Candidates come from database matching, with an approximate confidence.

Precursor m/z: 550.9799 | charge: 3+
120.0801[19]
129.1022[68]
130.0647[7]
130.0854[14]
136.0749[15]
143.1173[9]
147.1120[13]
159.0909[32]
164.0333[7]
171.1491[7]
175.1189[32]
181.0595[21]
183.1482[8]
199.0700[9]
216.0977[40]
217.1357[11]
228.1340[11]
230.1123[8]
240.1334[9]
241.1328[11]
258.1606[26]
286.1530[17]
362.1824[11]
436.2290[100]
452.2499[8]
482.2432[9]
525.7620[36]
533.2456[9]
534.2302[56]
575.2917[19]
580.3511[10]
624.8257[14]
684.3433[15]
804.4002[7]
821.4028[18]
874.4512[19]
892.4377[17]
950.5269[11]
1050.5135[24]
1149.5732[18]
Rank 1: KVLMTQGEALKGFTK
Estimated probability: 90%
Modifications: none | Monoisotopic mass: 1649.9175 Da | Precursor error: +0.2 ppm | Explained intensity: 19% | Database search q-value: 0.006 | Stretches of unproven order: K1-Q6, G7-L10, G12-T14
Ion assignments:
* 120.0801 = immonium F
* 129.1022 = y1-H2O
* 130.0854 = y1-NH3
* 147.1120 = y1
* 228.1340 = b4-NH3 2+
* 452.2499 = y4
* 580.3511 = y5
* 950.5269 = y9

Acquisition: Digestion of the proteins employed trypsin. Fragment spectra were generated by HCD and measured on Q Exactive.